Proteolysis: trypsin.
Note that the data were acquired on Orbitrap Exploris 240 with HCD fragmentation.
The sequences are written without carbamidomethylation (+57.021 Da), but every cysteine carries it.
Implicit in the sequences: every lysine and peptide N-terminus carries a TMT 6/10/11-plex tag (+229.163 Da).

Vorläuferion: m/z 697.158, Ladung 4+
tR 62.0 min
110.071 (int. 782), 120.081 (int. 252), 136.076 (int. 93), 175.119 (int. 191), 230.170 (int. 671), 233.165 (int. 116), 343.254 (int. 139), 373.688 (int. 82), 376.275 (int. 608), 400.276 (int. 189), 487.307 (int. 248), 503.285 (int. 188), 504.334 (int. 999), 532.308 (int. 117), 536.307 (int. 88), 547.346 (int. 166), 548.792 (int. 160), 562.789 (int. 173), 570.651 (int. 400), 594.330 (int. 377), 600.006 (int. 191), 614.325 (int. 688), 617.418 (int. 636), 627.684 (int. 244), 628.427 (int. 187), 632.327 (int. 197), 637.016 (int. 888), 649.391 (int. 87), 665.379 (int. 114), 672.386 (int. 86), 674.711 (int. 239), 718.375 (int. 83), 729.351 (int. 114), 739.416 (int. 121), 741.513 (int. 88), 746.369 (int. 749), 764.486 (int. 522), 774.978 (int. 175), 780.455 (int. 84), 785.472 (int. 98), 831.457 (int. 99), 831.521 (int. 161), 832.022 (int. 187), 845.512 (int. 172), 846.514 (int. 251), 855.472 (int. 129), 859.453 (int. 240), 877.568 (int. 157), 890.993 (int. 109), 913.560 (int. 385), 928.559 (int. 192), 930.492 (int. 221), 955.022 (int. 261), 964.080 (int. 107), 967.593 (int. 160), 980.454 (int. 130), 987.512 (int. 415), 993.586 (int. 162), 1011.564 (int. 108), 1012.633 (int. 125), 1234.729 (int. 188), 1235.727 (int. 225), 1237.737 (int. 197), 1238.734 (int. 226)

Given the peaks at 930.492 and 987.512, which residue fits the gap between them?
The spacing comes out at 57.020. That corresponds to glycine (G), residue mass 57.021.

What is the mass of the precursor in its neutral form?
It is 2784.603 Da, since (m/z − 1.00728) × 4 gives that value.

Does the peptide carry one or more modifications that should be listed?
None to report.

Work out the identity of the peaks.
376.275: y1 +K | 504.334: y2 +Q | 617.418: y3 +I | 764.486: y4 +F | 877.568: y5 +L | 774.978: y9++ | 831.521: y10++ +L | 928.559: y12++ +GH | 964.080: y13++ +A | 343.254: b1 +L | 503.285: b2 +C | 632.327: b3 +E | 746.369: b4 +N | 859.453: b5 +I | 930.492: b6 +A | 987.512: b7 +G | 562.789: b8++ +H | 532.308: b10+++ +LK | 855.472: b11++ +D | 570.651: b11+++ | 890.993: b12++ +A | 594.330: b12+++ | 955.022: b13++ +Q | 637.016: b13+++ | 1011.564: b14++ +L | 674.711: b14+++ | 487.307: y2-NH3 | 718.375: a4 | 831.457: a5 | 672.386: int KDAQ | 110.071: imm H | 120.081: imm F | 230.170: cleaved tag | 832.022: y10++ isotope

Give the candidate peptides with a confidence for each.
LCENIAGHLKDAQLFIQK
Match probability: 99%
Next best: -